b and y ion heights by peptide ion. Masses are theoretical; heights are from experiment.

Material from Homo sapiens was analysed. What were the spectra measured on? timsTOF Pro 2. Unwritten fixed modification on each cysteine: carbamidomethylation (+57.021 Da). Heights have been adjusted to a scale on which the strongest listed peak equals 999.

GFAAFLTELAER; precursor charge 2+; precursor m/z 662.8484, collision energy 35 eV
276.134 480 b3
347.171 400 b4
375.199 999 y3
488.283 456 y4
494.240 80 b5
607.324 200 b6
617.325 671 y5
718.373 647 y6
831.457 464 y7
978.525 879 y8
1049.563 176 y9
1120.600 328 y10

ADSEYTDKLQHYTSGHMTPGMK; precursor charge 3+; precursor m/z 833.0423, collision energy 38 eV
274.103 258 b3
401.191 353 y7 2+
403.146 258 b4
432.228 999 y4
523.742 396 y10 2+
533.275 258 y5
566.209 448 b5
605.273 198 y11 2+
644.794 620 b11 2+
664.316 594 y6
673.803 310 y12 2+
737.832 594 y13 2+
776.849 327 b13 2+
782.284 198 b7
858.421 431 y15 2+
910.379 370 b8
915.935 491 y16 2+
917.406 921 b16 2+
966.459 637 y17 2+
982.926 207 b17 2+
1023.463 86 b9
1033.450 534 b18 2+
1046.476 405 y10
1047.990 370 y18 2+
1112.512 276 y19 2+
1151.521 250 b10
1156.028 448 y20 2+
1209.539 233 y11
1288.580 190 b11

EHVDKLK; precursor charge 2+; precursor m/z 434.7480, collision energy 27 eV
260.197 571 y2
267.109 337 b2
366.177 285 b3
388.292 882 y3
503.319 324 y4
602.387 960 y5
609.299 999 b5

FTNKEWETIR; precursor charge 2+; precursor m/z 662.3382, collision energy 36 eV
389.251 232 y3
491.261 660 b4
518.293 196 y4
620.304 196 b5
704.373 865 y5
833.415 999 y6
961.510 366 y7
1075.553 455 y8
1149.557 89 b9

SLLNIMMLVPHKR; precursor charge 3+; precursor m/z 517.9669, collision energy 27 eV
201.123 815 b2
428.250 141 b4
506.283 858 y8 2+
537.326 999 y4
541.334 119 b5
562.825 467 y9 2+
619.847 434 y10 2+
625.343 119 b11 2+
636.394 358 y5
672.375 304 b6
676.389 467 y11 2+
749.478 271 y6
880.519 119 y7
1011.559 423 y8

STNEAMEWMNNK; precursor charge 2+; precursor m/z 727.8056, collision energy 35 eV
189.087 601 b2
303.130 823 b3
375.199 444 y3
432.173 120 b4
503.210 426 b5
506.239 833 y4
634.250 120 b6
692.318 999 y5
821.361 92 y6
949.372 213 b8
952.402 870 y7
1023.439 601 y8
1080.412 287 b9
1152.481 601 y9
1266.524 592 y10

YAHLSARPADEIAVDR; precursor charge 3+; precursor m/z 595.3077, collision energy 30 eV
287.171 67 y5 2+
372.167 277 b3
460.251 252 y4
484.259 28 b9 2+
485.251 134 b4
493.251 143 y9 2+
541.773 31 b10 2+
571.302 131 y10 2+
572.283 28 b5
573.336 255 y5
606.294 241 b11 2+
606.820 187 y11 2+
650.336 999 y12 2+
662.836 70 b12 2+
702.378 67 y6
706.878 439 y13 2+
747.889 134 b14 2+
775.408 76 y14 2+
799.421 131 b7
810.926 140 y15 2+
817.405 140 y7
967.511 120 b9
985.495 134 y9
1082.538 126 b10

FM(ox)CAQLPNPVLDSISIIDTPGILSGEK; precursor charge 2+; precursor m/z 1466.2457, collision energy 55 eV
526.179 340 b4
533.293 582 y5
654.237 922 b5
767.321 329 b6
800.451 483 y8
901.499 999 y9
978.417 549 b8
1016.526 428 y10
1129.610 505 y11
1402.649 121 b12
1529.842 220 y15

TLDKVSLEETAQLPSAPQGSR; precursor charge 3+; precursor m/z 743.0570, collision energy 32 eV
330.166 96 b3
400.206 586 y8 2+
456.749 92 y9 2+
508.269 180 b9 2+
544.284 253 y5
557.329 229 b5
558.793 209 b10 2+
594.311 148 b11 2+
615.321 225 y6
644.361 104 b6
658.341 441 b12 2+
702.353 309 y7
714.883 88 b13 2+
757.445 60 b7
799.406 999 y8
842.444 100 b16 2+
886.488 52 b8
912.490 269 y9
1015.531 80 b9
1040.548 180 y10
1116.578 120 b10
1187.615 209 b11
1315.674 148 b12
1428.758 60 b13

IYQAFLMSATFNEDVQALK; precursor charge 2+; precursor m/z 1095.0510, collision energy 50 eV
331.234 781 y3
405.213 999 b3
459.293 241 y4
476.250 620 b4
623.319 586 b5
673.388 379 y6
736.403 735 b6
802.430 241 y7
867.443 138 b7
916.473 620 y8
1164.589 115 y10
1235.627 287 y11
1322.659 528 y12
1453.699 276 y13
1566.783 425 y14

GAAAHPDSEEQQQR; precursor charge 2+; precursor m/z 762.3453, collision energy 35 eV
408.199 999 b5
431.236 420 y3
505.252 87 b6
559.295 349 y4
620.279 674 b7
688.337 79 y5
707.311 460 b8
817.380 79 y6
904.412 349 y7
965.396 190 b10
1019.439 87 y8
1093.454 190 b11
1116.492 959 y9
1253.551 79 y10
1349.572 468 b13

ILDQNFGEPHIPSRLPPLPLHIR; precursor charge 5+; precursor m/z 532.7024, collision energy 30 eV
342.202 246 b3
470.261 413 b4
538.346 398 y4
584.304 239 b5
698.433 268 y12 2+
754.975 999 y13 2+

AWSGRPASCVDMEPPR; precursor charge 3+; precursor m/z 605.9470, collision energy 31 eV
369.224 630 y3
629.308 178 y5
655.331 315 b6
744.334 301 y6
779.859 999 y14 2+
843.403 137 y7
1187.526 547 b11